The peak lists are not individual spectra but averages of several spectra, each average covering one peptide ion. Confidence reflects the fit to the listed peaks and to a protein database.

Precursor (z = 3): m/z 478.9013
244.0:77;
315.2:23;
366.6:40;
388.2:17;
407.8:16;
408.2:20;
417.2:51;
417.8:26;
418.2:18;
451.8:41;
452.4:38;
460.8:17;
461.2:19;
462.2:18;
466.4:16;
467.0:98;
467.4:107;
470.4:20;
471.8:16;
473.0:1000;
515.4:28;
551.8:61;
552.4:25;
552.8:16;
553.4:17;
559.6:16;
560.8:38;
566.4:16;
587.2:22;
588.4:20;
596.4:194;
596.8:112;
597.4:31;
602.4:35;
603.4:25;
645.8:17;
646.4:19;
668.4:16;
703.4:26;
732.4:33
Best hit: C[Carbamidomethyl]TGGEVGATSSLAPK (99%)
Chemical formula: C58H99N17O23S
Calculated mass: 1433.6820 Da
Intensity explained: 64%
Bonds covered: 5 of 14
What each peak is: 315.2 (y3) | 515.4 (y5) | 602.4 (y6) | 703.4 (y7) | 732.4 (b8) | 366.6 (b8 2+) | 417.2 (b9 2+) | 560.8 (b12 2+) | 596.4 (b13 2+) | 451.8 (b10-H2O 2+) | 551.8 (b12-H2O 2+) | 473.0 (p-H2O 3+)

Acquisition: Taxon: Danio rerio. Fragmented using CID. Expect fragment mass errors of up to 0.5 m/z.